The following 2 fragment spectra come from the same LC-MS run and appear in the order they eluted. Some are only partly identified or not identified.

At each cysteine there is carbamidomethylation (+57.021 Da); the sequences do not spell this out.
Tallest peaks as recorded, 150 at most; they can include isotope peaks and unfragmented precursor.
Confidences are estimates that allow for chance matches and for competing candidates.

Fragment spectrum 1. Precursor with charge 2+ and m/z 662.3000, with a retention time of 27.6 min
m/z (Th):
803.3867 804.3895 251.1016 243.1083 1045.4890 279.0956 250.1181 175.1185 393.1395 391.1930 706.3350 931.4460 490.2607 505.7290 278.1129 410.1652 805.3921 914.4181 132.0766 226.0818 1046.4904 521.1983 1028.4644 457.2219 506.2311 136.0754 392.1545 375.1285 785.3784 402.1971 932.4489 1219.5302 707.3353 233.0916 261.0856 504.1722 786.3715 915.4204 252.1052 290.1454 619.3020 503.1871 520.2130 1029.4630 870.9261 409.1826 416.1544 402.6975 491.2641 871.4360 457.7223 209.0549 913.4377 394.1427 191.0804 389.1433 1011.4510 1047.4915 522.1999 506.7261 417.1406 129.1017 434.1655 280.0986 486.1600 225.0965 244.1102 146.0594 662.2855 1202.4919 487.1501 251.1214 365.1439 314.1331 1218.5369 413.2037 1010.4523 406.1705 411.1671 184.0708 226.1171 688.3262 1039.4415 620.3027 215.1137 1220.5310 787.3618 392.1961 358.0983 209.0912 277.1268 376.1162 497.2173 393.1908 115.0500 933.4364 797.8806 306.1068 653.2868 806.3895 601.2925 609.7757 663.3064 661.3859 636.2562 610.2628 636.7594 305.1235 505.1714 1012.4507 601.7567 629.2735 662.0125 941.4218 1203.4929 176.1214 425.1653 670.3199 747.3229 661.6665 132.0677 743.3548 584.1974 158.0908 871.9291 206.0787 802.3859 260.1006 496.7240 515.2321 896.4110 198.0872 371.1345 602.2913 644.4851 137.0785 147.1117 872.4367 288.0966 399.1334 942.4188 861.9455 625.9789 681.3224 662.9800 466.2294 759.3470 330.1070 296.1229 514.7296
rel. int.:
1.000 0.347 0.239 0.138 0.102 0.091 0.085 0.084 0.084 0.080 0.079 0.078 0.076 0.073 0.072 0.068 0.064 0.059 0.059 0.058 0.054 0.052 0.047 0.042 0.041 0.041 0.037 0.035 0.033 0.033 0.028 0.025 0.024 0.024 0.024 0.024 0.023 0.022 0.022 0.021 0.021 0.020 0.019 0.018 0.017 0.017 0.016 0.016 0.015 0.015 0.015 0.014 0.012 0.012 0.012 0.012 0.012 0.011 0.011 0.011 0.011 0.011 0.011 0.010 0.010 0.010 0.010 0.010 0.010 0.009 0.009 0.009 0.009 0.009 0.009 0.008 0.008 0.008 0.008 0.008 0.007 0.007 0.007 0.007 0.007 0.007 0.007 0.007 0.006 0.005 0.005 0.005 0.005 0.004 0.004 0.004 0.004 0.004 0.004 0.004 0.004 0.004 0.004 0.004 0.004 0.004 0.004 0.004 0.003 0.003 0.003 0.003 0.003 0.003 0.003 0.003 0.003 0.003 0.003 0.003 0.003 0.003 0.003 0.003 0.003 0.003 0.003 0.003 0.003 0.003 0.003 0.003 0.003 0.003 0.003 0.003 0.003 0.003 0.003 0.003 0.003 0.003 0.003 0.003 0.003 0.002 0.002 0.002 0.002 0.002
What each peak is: y1 175.1185; y2 290.1454; y3 391.1930; y4 490.2607; y5 619.3020; y6 706.3350; y7 803.3867; y7++ 402.1971; y8 931.4460; y8++ 466.2294; y9 1045.4890; b2 278.1129; b3 392.1545; b4 520.2130; y1-NH3 158.0908; y5-H2O 601.2925; y6-H2O 688.3262; y7-H2O 785.3784; y7-H2O++ 393.1908; y8-H2O 913.4377; y8-NH3 914.4181; y8-H2O++ 457.2219; y9-NH3 1028.4644; y9-NH3++ 514.7296; b2-H2O 260.1006; b2-NH3 261.0856; b3-NH3 375.1285; b4-NH3 503.1871; a2 250.1181; parent-NH3++ 653.2868; internal NQ-CO 215.1137; internal QP 226.1171; internal NQ 243.1083; internal PSE-H2O 296.1229; internal PSE 314.1331; internal YNQ 406.1705; internal PSEV 413.2037; internal PSEVTD 629.2735; immonium Y 136.0754; immonium Y M+1 137.0785; y1 M+1 176.1214; internal NQ M+1 244.1102; a2 M+1 251.1214; y3 M+1 392.1961; y7++ M+1 402.6975; y8-H2O++ M+1 457.7223; y4 M+1 491.2641; y9-NH3++ M+1 515.2321; y5-H2O M+1 602.2913; y5 M+1 620.3027; y6 M+1 707.3353; y7 M+1 804.3895; y7 M+2 805.3921; y7 M+3 806.3895; y8-NH3 M+1 915.4204; y8 M+1 932.4489; y9-NH3 M+1 1029.4630; y9 M+1 1046.4904; y9 M+2 1047.4915
Top hit: NYNQPSEVTDR isolated at M+1, probability 70%; or N[+0.9840]YNQPSEVTDR, probability 20%

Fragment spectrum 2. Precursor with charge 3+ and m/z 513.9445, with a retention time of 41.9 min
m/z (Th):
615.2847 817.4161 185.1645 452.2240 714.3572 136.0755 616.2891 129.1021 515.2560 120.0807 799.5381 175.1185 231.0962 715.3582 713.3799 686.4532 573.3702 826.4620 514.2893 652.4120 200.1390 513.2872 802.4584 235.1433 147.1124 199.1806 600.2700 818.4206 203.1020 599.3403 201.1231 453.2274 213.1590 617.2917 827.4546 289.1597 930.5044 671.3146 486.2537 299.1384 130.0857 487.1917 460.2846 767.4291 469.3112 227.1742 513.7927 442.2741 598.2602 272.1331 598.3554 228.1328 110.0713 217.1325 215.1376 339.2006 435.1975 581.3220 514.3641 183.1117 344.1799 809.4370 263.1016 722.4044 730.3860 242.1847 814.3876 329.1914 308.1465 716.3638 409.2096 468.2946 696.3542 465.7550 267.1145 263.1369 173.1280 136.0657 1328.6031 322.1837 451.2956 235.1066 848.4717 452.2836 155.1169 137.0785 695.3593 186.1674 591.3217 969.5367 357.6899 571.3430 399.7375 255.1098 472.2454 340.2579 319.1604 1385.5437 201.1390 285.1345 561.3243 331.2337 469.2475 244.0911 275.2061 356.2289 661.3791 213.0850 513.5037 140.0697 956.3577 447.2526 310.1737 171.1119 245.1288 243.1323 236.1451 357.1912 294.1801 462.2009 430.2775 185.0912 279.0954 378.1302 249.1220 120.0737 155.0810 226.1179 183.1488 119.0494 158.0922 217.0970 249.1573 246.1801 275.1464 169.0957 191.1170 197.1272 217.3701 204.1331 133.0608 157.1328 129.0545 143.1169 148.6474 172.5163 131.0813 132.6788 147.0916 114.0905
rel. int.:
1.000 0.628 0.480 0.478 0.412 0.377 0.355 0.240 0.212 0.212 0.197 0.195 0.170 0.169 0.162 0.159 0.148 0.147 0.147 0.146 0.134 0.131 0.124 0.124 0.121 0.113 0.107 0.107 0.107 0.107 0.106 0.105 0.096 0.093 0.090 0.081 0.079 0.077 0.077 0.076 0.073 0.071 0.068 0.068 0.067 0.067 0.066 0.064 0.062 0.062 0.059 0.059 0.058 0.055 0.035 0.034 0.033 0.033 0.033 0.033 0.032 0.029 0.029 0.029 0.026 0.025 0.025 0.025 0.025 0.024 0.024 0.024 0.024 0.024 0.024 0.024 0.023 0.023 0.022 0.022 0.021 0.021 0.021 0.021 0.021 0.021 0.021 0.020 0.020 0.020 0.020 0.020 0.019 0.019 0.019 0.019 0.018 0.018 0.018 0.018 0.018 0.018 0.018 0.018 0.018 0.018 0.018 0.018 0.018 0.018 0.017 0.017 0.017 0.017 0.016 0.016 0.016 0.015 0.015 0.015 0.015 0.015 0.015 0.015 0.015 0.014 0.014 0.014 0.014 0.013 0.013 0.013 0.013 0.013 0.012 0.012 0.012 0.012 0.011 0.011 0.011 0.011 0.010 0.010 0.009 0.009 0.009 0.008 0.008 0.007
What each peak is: y1 175.1185; y2 289.1597; y3 452.2240; y4 615.2847; y4++ 308.1465; y5 714.3572; b2 228.1328; b3 356.2289; b4 469.3112; b5 598.3554; b6 713.3799; b6++ 357.1912; b7 826.4620; y1-NH3 158.0922; y2-NH3 272.1331; y3-NH3 435.1975; y4-NH3 598.2602; b3-NH3 339.2006; b4-H2O 451.2956; b4-NH3 452.2836; b5-NH3 581.3220; b6-H2O 695.3593; b6-NH3 696.3542; b7-NH3 809.4370; a2 200.1390; internal LV-CO 185.1645; internal LV 213.1590; internal LE-CO 215.1376; internal VY-CO 235.1433; internal LK 242.1847; internal LE 243.1323; internal VY 263.1369; internal KLEN[+0.9840] 486.2537; immonium Y 136.0755; immonium Y M+1 137.0785; internal LV-CO M+1 186.1674; internal VY-CO M+1 236.1451; y3 M+1 453.2274; y4 M+1 616.2891; y4 M+2 617.2917; y5 M+1 715.3582; y5 M+2 716.3638
Top hit: NLKLEN[+0.9840]LVYYNR, probability 99%
Modifications: deamidation on N6
Formula: C70H110N18O21
Precursor error: +1.5 ppm
Explained intensity: 49%
Order not shown by the fragments: N1-L2

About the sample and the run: Species of origin: Homo sapiens. Protease for the digest: trypsin. Fragmentation: HCD.